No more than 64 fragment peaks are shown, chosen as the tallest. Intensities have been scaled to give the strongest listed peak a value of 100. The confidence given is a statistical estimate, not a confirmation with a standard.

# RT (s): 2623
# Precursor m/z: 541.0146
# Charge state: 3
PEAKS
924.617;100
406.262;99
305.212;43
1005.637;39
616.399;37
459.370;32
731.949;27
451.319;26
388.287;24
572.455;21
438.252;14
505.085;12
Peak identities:
mz,ion
451.319,y1 +K[TMTpro]
1005.637,y6
406.262,b1 +[TMTpro]-T
616.399,b3 +PI
Proposed peptides:
* [TMTpro]-TPIPTSLRK[TMTpro] (probable, 90%)
Mods: a TMTpro tag on the N-terminus and a TMTpro tag on K9
Mass error: -0.0 ppm
Matched intensity: 42%
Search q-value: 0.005
Protein: Large ribosomal subunit protein uL14m (MRPL14, Q6P1L8)
Organism: Homo sapiens
Neutral mass: 1620.022 Da

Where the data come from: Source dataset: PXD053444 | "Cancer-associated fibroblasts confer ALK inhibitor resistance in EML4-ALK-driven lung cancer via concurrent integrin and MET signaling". This sample is of Homo sapiens origin. Sample details: run type: fraction series; extract: whole proteome (no phospho-enrichment); tmt channels: vehicle (DMSO) or ALK inhibitor (AL1), monoculture or coculture with fibroblasts, 4 replicates each; fraction: 24. Proteolytic enzyme: trypsin. Instrument | Q Exactive.